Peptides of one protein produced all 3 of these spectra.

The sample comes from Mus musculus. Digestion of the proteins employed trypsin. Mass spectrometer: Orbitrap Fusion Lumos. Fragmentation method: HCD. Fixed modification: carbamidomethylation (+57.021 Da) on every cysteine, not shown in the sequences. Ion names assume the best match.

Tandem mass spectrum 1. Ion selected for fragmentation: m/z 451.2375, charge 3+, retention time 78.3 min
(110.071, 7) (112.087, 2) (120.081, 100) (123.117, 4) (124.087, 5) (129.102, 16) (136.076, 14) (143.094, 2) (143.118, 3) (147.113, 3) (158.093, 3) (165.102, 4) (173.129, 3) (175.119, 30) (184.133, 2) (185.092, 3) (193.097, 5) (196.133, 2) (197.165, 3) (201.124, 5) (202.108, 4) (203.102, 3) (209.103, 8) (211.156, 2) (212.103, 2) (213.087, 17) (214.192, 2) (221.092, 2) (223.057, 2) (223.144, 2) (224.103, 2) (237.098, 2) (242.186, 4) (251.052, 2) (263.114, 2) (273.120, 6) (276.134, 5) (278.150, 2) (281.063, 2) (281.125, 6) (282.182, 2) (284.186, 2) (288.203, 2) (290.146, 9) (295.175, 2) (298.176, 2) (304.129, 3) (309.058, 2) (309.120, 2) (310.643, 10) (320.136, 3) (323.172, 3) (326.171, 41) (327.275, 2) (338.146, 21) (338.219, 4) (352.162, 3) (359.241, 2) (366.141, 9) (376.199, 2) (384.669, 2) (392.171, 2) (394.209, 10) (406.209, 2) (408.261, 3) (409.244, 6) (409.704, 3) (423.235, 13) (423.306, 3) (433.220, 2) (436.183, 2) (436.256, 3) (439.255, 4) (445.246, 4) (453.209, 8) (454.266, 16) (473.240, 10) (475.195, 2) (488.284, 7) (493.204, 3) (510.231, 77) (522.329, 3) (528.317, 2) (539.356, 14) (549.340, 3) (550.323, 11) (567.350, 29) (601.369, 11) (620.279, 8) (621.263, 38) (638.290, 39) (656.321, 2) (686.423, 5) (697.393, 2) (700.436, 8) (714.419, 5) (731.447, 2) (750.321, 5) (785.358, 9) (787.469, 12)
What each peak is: y1 +R = 175.119, y2 +D = 290.146, y3 +Y = 453.209, y4 +G = 510.231, y5 +Q = 638.290, y6 +F = 785.358, b2 +KL = 242.186, b4 +PD = 454.266, b5 +I = 567.350, b6 +F = 714.419, y1-NH3 = 158.093, y2-NH3 = 273.120, y3-NH3 = 436.183, y4-NH3 = 493.204, y5-H2O = 620.279, y5-NH3 = 621.263, y5-H2O++ = 310.643, y6-NH3++ = 384.669, b4-H2O = 436.256, b5-H2O = 549.340, b5-NH3 = 550.323, b6-NH3 = 697.393, a2 = 214.192, a5 = 539.356, a6 = 686.423, int PD-CO = 185.092, int GY-CO = 193.097, int PD = 213.087, int GY = 221.092, int FQ = 276.134, int LPD = 326.171, int LPDI = 439.255, int PDIF = 473.240, Imm-R-NH3 = 112.087, Imm-F = 120.081, Imm-Y = 136.076
Peptide: KLPDIFQGYDR
Confidence in the match: near certain
Probably mixed in: ISVLEALR [z=2] - b2 = 201.124, y2 = 288.203, y3 = 359.241, y4 = 488.284, y5 = 601.369, y6 = 700.436, y7 = 787.469

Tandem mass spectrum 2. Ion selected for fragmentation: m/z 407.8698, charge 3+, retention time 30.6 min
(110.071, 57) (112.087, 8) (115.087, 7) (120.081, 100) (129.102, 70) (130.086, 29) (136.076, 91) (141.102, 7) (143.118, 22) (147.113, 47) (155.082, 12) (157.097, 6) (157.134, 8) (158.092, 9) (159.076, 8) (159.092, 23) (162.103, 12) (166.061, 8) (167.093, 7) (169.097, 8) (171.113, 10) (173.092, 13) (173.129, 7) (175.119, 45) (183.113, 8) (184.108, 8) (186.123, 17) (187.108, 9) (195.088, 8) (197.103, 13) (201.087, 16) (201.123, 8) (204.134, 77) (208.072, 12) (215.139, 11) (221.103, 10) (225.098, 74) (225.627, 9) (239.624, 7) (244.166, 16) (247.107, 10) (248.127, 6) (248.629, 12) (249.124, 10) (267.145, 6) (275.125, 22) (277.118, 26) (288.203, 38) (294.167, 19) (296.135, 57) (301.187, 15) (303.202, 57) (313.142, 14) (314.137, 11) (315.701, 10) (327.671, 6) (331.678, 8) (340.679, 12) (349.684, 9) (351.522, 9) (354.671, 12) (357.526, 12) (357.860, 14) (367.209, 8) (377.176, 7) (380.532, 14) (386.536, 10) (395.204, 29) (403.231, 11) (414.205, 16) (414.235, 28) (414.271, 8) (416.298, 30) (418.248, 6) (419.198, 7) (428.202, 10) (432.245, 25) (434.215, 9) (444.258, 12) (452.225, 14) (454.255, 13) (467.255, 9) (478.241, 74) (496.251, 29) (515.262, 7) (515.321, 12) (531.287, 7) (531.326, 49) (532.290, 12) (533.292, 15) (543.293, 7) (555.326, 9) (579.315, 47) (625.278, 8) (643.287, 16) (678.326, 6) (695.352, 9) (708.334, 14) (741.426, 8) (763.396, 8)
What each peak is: y1 +K = 147.113, y2 +G = 204.134, y3 +V = 303.202, y4 +E = 432.245, y5 +F = 579.315, y7++ +TM(ox) = 414.205, b2 +SH = 225.098, b3 +A = 296.135, b4 +V = 395.204, b5 +T = 496.251, b5++ = 248.629, b6 +M(ox) = 643.287, y1-H2O = 129.102, y1-NH3 = 130.086, y2-H2O = 186.123, y2-NH3 = 187.108, y4-H2O = 414.235, y6-H2O = 708.334, y6-H2O++ = 354.671, y7-CH4SO = 763.396, b5-H2O = 478.241, b5-H2O++ = 239.624, b6-H2O = 625.278, b6-H2O++ = 313.142, a2 = 197.103, a4 = 367.209, precursor-CH4SO+++ = 386.536, int AV-CO = 143.118, int VG = 157.097, int AV = 171.113, int VT-CO = 173.129, int VT-H2O = 183.113, int VT = 201.123, int FE-CO = 249.124, int FE = 277.118, int AVTM(ox) = 419.198, Imm-H = 110.071, Imm-F = 120.081
Peptide: SHAVTM(ox)FEVGK
Confidence in the match: near certain

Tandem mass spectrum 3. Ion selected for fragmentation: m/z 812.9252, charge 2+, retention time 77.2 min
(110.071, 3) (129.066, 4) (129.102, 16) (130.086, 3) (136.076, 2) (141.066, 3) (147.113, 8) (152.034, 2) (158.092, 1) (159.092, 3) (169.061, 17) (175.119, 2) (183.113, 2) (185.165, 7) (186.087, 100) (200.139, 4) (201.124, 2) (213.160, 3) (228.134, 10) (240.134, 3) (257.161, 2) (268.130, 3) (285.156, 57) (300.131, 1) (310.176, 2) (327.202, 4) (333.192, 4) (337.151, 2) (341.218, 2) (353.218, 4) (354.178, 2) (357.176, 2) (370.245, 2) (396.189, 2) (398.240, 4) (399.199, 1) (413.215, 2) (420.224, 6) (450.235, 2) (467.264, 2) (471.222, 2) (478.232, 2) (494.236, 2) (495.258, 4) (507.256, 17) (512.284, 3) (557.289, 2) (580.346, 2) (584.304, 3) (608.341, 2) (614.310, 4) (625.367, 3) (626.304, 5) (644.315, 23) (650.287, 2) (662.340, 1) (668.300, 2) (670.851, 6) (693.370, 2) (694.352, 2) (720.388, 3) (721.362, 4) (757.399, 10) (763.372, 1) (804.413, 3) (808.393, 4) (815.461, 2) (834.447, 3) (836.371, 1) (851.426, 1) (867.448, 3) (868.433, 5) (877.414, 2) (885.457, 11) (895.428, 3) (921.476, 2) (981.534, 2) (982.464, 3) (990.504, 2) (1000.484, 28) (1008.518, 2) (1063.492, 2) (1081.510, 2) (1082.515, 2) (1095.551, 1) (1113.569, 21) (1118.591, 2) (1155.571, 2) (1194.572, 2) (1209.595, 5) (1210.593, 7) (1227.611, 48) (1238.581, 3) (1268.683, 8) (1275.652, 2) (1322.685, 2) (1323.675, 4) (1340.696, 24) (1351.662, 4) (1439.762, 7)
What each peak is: y1 +K = 147.113, y2 +W = 333.192, y3 +S = 420.224, y4 +S = 507.256, y5 +H = 644.315, y6 +L = 757.399, y7 +Q = 885.457, y8 +D = 1000.484, y9 +L = 1113.569, y9++ = 557.289, y10 +N = 1227.611, y10++ = 614.310, y11 +I = 1340.696, y11++ = 670.851, y12 +V = 1439.762, y12++ = 720.388, b2 +GQ = 186.087, b3 +V = 285.156, b4 +I = 398.240, b5 +N = 512.284, b6 +L = 625.367, b9 +DQL = 981.534, b10 +H = 1118.591, y1-H2O = 129.102, y1-NH3 = 130.086, y5-H2O = 626.304, y7-H2O = 867.448, y7-NH3 = 868.433, y9-H2O = 1095.551, y10-H2O = 1209.595, y10-NH3 = 1210.593, y11-H2O = 1322.685, y11-NH3 = 1323.675, y11-NH3++ = 662.340, b2-NH3 = 169.061, b3-NH3 = 268.130, b5-NH3 = 495.258, b6-NH3 = 608.341, b8-NH3 = 851.426, a2 = 158.092, a3 = 257.161, a4 = 370.245, precursor-NH3++ = 804.413, int VI-CO = 185.165, int QV-CO = 200.139, int VI = 213.160, int QV = 228.134, int VIN = 327.202, int QVI = 341.218, int LDQ = 357.176, int NLDQ = 471.222, int DQLH = 494.236, Imm-H = 110.071, Imm-W = 159.092
Peptide: GQVINLDQLHSSWK
Confidence in the match: near certain

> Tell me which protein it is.
Protein FAM91A1 (Fam91a1, Q3UVG3).

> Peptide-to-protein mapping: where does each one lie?
GQVINLDQLHSSWK (299-312), SHAVTMFEVGK (401-411), KLPDIFQGYDR (559-569).

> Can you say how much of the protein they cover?
36 of 837 residues (4%).